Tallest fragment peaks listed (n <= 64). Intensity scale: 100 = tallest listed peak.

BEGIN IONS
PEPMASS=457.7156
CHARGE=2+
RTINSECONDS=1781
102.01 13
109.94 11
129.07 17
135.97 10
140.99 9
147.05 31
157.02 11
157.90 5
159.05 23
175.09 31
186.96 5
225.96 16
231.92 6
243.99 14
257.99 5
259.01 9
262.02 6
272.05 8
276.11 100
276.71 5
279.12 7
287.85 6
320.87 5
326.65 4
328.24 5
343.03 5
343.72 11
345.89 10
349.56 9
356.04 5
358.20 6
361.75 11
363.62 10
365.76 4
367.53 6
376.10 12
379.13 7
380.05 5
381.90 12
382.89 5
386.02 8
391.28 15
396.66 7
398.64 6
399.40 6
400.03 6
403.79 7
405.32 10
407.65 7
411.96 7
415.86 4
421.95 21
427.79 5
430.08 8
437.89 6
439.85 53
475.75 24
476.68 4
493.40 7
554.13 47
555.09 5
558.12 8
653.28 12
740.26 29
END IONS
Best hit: SSSVYDTR
Match confidence: 99%
Formula: C37H59N11O16
Error: +2.8 ppm
Matched intensity: 42%
Bond coverage: 5 of 7
Neutral mass: 913.417 Da
Labelled peaks:
| m/z | ion |
|---|---|
| 276.11 | y2 |
| 554.13 | y4 |
| 147.05 | a2 |
| 175.09 | y1 |
| 740.26 | b7 or y6 |
| 391.28 | y3 |
| 243.99 | b3-H2O |
| 653.28 | y5 |
| 157.02 | b2-H2O |
| 135.97 | immonium Y |
| 405.32 | y7-H2O++ |
| 259.01 | y2-NH3 |
| 262.02 | b3 |
| 343.03 | b4-H2O |
| 555.09 | y4 isotope |

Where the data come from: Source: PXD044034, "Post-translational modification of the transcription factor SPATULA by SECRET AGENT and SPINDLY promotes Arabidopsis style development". The material is from Arabidopsis thaliana. The peptides come from proteins digested with trypsin. Run on Orbitrap Fusion, fragmented with HCD. MS2 resolution: low (0.5 m/z tolerance).